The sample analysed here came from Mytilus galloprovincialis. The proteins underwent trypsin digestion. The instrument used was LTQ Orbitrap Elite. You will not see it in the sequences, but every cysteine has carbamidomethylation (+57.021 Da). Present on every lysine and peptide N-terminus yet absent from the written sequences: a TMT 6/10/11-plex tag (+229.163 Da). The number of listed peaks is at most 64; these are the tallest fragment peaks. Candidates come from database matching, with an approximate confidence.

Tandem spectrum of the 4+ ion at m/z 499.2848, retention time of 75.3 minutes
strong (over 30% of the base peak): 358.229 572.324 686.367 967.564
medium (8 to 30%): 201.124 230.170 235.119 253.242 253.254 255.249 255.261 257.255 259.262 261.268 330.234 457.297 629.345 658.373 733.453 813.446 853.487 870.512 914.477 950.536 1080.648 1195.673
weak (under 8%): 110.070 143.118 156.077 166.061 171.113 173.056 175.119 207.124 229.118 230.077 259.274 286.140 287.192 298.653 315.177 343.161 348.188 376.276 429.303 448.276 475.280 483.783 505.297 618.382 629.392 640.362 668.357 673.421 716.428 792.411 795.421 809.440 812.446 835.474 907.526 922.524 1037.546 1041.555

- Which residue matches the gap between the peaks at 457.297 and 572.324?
  Here the gap is 115.027, a match for aspartate (D) with its residue mass of 115.027.

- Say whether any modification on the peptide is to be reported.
  The answer is no.

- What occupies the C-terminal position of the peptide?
  Arginine, written R.

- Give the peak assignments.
  175.12 y1 +R, 733.45 y4 +SNK, 870.51 y5 +H, 967.56 y6 +P, 1080.65 y7 +I, 1195.67 y8 +D, 287.19 b1 +G, 358.23 b2 +A, 457.30 b3 +V, 572.32 b4 +D, 629.35 b5 +G, 686.37 b6 +G, 914.48 b8 +LD, 629.39 y3-NH3, 716.43 y4-NH3, 853.49 y5-NH3, 950.54 y6-NH3, 475.28 y6-H2O²⁺, 668.36 b6-H2O, 330.23 a2, 429.30 a3, 658.37 a6, 143.12 internal AV-CO, 171.11 internal AV, 173.06 internal DG, 201.12 internal LD-CO, 207.12 internal PH-CO, 229.12 internal LD, 230.08 internal DGG, 235.12 internal PH, 286.14 internal AVD, 343.16 internal AVDG, 110.07 Imm-H, 230.17 cleaved tag

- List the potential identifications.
  1. GAVDGGLDIPHSNKR	very strong, 99%

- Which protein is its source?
  Large ribosomal subunit protein uL18 (MGAL_10B016514, A0A8B6GGN9), residues 165 to 179.